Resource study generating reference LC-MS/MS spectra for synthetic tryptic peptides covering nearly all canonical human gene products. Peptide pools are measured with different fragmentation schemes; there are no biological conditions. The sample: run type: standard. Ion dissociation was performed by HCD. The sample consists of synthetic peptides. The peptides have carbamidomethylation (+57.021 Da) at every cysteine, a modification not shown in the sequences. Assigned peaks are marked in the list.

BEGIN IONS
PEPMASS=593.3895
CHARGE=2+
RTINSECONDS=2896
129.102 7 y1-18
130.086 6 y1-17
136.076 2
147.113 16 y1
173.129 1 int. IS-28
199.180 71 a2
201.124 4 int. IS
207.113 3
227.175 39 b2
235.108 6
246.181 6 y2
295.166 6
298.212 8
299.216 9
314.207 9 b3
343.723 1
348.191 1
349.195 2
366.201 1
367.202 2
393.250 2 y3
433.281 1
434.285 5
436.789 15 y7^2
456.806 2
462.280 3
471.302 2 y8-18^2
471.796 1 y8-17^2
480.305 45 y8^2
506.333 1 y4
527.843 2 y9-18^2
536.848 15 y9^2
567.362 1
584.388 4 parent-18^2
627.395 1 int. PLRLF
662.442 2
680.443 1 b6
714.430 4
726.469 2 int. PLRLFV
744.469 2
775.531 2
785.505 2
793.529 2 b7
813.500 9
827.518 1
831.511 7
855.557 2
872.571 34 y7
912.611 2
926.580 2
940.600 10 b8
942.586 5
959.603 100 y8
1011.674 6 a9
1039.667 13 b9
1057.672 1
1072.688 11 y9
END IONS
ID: IISPLRLFVK (secure)
PTMs: none
Elemental formula: C58H100N14O12
Calculated mass: 1184.7645 Da
Error: -0.1 ppm
Matched intensity: 82%
Bond coverage: 7 of 9
Measured neutral mass: 1184.764 Da